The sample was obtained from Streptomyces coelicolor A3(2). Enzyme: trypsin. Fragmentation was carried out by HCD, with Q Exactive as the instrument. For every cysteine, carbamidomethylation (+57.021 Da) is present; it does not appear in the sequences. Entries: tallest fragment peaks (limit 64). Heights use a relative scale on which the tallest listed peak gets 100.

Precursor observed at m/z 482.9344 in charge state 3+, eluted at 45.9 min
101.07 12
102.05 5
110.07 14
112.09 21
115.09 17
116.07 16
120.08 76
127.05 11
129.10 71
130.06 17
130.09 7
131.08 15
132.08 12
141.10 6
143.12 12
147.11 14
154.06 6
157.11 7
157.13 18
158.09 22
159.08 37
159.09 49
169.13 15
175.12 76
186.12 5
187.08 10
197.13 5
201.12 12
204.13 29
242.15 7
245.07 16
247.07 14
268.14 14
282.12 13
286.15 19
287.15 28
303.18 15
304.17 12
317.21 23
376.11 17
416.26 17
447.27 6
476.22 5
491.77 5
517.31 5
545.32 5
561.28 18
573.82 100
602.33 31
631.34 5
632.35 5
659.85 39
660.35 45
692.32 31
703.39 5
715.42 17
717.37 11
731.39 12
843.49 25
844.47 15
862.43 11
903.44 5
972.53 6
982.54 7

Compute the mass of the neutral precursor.
1445.781 Da. Working: subtract the proton mass 1.00728 from the m/z, then multiply by 3.

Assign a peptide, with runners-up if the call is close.
KGDFRQLWIQR
Conf.: near certain

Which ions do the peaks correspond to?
[(101.07, "Imm-Q"), (112.09, "Imm-R-NH3"), (120.08, "Imm-F"), (157.11, "y1-H2O"), (158.09, "y1-NH3"), (159.09, "Imm-W"), (175.12, "y1"), (186.12, "b2"), (242.15, "internal-QL"), (286.15, "y2-NH3"), (303.18, "y2"), (304.17, "internal-FR"), (416.26, "y3"), (476.22, "internal-GDFR"), (491.77, "y7-NH3²⁺"), (545.32, "internal-FRQL"), (573.82, "y8²⁺"), (602.33, "y4"), (631.34, "y9²⁺"), (659.85, "y10²⁺"), (660.35, "y10²⁺+i"), (715.42, "y5")]

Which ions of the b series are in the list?
b2.

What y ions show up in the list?
y1, y2, y3, y4, y5, y8, y9 and y10.

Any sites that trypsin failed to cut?
Cleavage did not occur after K1 and R5; the total is 2.